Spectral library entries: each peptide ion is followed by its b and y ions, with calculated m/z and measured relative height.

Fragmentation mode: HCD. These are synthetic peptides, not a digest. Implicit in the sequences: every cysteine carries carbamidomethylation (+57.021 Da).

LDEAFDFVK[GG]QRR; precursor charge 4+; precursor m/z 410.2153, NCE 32
(175.119,1600) = y1,
(229.118,3101) = b2,
(230.143,200) = y3(2+),
(316.523,100) = y6(3+),
(351.212,2400) = y4(2+),
(358.161,1400) = b3,
(400.746,5000) = y5(2+),
(429.198,1600) = b4,
(459.279,200) = y3,
(474.280,10000) = y6(2+),
(531.794,7500) = y7(2+),
(576.266,200) = b5,
(605.328,1801) = y8(2+),
(640.847,2600) = y9(2+),
(691.293,300) = b6,
(701.417,200) = y4

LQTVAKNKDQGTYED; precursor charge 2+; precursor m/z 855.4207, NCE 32
(242.150,10000) = b2,
(263.087,1000) = y2,
(343.198,5400) = b3,
(426.151,1200) = y3,
(442.266,1000) = b4,
(513.303,500) = b5,
(584.220,300) = y5,
(599.273,200) = y10(2+),
(634.791,400) = y11(2+),
(642.849,500) = b12(2+),
(712.278,800) = y6,
(724.381,800) = b13(2+),
(734.849,1801) = y13(2+),
(755.441,500) = b7,
(788.902,1000) = b14(2+),
(798.879,700) = y14(2+),
(827.305,200) = y7,
(883.536,500) = b8,
(955.400,1000) = y8,
(998.563,1500) = b9,
(1069.443,2300) = y9,
(1126.621,1200) = b10,
(1183.643,300) = b11,
(1197.538,2200) = y10,
(1268.575,3301) = y11,
(1284.691,800) = b12,
(1367.644,1100) = y12,
(1468.691,2000) = y13

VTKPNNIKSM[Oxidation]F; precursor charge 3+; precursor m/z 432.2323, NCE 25
(166.086,1801) = y1,
(201.123,600) = b2,
(313.122,100) = y2,
(327.682,200) = b6(2+),
(400.154,200) = y3,
(483.739,2000) = y8(2+),
(528.249,1600) = y4,
(547.787,3000) = y9(2+),
(565.305,700) = b10(2+),
(598.311,10000) = y10(2+),
(641.333,300) = y5,
(654.357,600) = b6,
(755.376,200) = y6,
(767.441,100) = b7,
(869.419,100) = y7,
(966.471,2900) = y8

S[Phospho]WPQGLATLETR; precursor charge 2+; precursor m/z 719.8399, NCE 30
(175.119,200) = y1,
(276.167,900) = y2,
(354.085,200) = b2,
(405.209,400) = y3,
(494.775,200) = y9(2+),
(518.293,400) = y4,
(543.301,10000) = y10(2+),
(619.341,1100) = y5,
(636.341,300) = y11(2+),
(690.378,2300) = y6,
(803.462,800) = y7,
(860.484,3999) = y8,
(988.542,3201) = y9,
(1085.595,2900) = y10

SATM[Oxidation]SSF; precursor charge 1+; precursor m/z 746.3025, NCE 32
(159.076,1904) = b2,
(166.086,1270) = y1,
(253.118,2539) = y2,
(260.124,10000) = b3,
(340.150,1428) = y3,
(407.159,5557) = b4,
(487.186,3174) = y4,
(494.192,2063) = b5,
(588.233,2698) = y5

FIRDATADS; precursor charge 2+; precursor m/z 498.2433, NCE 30
(106.050,6201) = y1,
(221.077,7202) = y2,
(261.160,600) = b2,
(292.114,400) = y3,
(352.690,1000) = b6(2+),
(388.208,400) = b7(2+),
(417.261,1100) = b3,
(532.288,700) = b4,
(603.325,2200) = b5,
(704.373,5298) = b6,
(735.327,1801) = y7,
(775.410,10000) = b7,
(848.411,300) = y8,
(890.437,8101) = b8